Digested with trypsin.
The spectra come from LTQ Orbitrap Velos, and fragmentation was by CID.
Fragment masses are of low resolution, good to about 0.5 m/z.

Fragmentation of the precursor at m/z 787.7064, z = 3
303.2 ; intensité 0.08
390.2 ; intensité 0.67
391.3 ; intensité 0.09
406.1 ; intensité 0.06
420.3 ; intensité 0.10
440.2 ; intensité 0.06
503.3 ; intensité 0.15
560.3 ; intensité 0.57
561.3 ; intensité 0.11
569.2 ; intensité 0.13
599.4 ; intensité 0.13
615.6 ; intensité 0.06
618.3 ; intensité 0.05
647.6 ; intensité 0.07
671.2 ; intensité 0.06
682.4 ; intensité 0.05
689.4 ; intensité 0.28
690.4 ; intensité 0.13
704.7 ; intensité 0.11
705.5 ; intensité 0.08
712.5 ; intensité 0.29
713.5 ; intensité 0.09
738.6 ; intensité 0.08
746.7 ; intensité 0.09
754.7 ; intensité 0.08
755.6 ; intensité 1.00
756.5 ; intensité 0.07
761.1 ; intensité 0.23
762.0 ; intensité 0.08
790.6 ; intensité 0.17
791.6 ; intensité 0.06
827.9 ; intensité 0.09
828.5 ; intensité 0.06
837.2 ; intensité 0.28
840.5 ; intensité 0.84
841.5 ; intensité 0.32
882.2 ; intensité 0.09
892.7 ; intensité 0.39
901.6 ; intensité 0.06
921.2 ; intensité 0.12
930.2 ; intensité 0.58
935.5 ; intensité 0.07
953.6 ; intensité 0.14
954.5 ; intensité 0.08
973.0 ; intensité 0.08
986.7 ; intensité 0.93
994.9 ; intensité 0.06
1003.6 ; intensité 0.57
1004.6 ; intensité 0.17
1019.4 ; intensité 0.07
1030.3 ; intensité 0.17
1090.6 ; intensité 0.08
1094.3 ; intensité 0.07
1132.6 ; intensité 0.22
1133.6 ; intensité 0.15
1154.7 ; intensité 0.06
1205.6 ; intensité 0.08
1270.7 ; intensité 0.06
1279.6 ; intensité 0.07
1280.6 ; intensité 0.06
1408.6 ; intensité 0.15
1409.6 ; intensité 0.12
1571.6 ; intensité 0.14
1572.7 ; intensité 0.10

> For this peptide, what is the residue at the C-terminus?
R, arginine.

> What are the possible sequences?
(+42.01)-AEISRIQYEM(+15.99)EYTEGISQR
Chance of being right: 99%

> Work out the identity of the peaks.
{"303.2": "y2", "390.2": "y3", "391.3": "y3 13C", "503.3": "y4", "560.3": "y5", "561.3": "y5 13C", "599.4": "b5", "615.6": "y10 2+", "689.4": "y6", "690.4": "y6 13C", "704.7": "b11 2+", "712.5": "b6", "713.5": "b6 13C", "761.1": "y12 2+", "790.6": "y7", "791.6": "y7 13C", "827.9": "b13-H2O 2+", "837.2": "b13 2+", "840.5": "b7", "841.5": "b7 13C", "882.2": "y14 2+", "892.7": "b14-H2O 2+", "901.6": "b14 2+", "921.2": "b15-H2O 2+", "930.2": "b15 2+", "935.5": "y8-H2O", "953.6": "y8", "954.5": "y8 13C", "986.7": "b16 2+", "1003.6": "y16 2+ or b8", "1030.3": "b17 2+", "1094.3": "b18 2+", "1132.6": "b9", "1133.6": "b9 13C", "1279.6": "b10", "1280.6": "b10 13C", "1408.6": "b11", "1409.6": "b11 13C", "1571.6": "b12", "1572.7": "b12 13C"}

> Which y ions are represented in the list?
y2, y3, y4, y5, y6, y7, y8, y10, y12 and y14.

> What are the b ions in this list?
b5, b6, b7, b9, b10, b11, b12, b13, b14, b15, b16, b17 and b18.